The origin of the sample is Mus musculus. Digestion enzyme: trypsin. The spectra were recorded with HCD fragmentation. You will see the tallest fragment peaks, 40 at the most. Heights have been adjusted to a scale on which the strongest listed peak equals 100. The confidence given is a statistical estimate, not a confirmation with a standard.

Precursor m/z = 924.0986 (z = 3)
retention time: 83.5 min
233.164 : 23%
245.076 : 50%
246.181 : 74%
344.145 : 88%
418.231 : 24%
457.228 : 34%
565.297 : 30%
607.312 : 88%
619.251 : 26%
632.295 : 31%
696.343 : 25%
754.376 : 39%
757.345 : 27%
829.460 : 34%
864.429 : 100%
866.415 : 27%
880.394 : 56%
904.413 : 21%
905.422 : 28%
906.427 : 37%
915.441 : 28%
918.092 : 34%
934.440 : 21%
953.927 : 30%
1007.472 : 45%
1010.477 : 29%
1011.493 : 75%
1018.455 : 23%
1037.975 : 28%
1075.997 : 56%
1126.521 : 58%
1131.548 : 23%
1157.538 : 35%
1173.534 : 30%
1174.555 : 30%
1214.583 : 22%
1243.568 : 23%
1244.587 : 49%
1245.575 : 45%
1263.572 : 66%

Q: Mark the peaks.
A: {"246.181": "y2 +VK", "418.231": "y4 +GD", "565.297": "y5 +F", "696.343": "y6 +M", "864.429": "y8 +PA", "1011.493": "y9 +F", "1126.521": "y10 +D", "1263.572": "y11 +H", "632.295": "y11++", "1007.472": "y18++", "1075.997": "y19++ +H", "1157.538": "y20++ +Y", "245.076": "b2 +ED", "344.145": "b3 +V", "457.228": "b4 +L", "757.345": "b6 +YH", "904.413": "b7 +F", "1018.455": "b8 +N", "1131.548": "b9 +L", "880.394": "b15++", "953.927": "b16++ +F", "1037.975": "b18++ +PA", "1245.575": "y11-H2O", "918.092": "prec-H2O+++", "619.251": "int(PAMFGD)"}

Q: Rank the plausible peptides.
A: {"EDVLYHFNLSTSTHDFPAMFGDVK": "98%"}

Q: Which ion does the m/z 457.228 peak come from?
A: For m/z 457.228, the assignment is b4: the first 4 residues (EDVL), charge 1+.

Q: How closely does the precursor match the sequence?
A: The computed m/z is 924.0988; the error is therefore -0.2 ppm.